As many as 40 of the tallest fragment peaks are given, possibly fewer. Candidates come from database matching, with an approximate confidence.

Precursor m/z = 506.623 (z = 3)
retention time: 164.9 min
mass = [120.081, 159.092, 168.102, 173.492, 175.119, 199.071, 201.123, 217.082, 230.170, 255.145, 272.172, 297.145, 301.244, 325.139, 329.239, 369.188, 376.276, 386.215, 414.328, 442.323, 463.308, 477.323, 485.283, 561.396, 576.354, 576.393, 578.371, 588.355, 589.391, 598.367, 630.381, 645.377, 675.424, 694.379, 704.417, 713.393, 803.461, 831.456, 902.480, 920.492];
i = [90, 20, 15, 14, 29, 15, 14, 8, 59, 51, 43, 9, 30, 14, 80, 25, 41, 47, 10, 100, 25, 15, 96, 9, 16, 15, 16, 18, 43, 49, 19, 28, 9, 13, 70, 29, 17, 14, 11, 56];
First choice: [TMT6plex]-VLFDTDLVNPR, probability 99%
Modifications: a TMT 6/10/11-plex tag on the N-terminus
Explained intensity: 74%
Backbone bonds with an ion: 10 of 10
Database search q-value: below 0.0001
Identified fragments: imm(F) = 120.081; y1 = 175.119; internal-DT-H2O = 199.071; internal-DT = 217.082; cleaved tag = 230.170; y2-NH3 = 255.145; y2 = 272.172; a1 = 301.244; b1 = 329.239; y3-NH3 = 369.188; y3 = 386.215; a2 = 414.328; b2 = 442.323; y4 = 485.283; a3 = 561.396; b3 = 589.391; y5 = 598.367; b4 = 704.417; y6 = 713.393; b6-H2O = 902.480; b6 = 920.492
Probably co-isolated: [TMT6plex]-GTLSGWILSK[TMT6plex] (3+, m/z 507.31): y1 = 376.276; y2 = 463.308; y3 = 576.393; b4 = 588.355; b5 = 645.377; b6 = 831.456

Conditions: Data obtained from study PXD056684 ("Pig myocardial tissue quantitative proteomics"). Taxon: Sus scrofa domesticus. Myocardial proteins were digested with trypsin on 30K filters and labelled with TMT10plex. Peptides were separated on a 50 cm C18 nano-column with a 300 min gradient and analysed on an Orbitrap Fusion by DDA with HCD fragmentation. Experimental condition: strain: Large White; material: myocardial tissue. Proteolytic enzyme: trypsin. Precursors were fragmented using HCD; instrument: Orbitrap Fusion.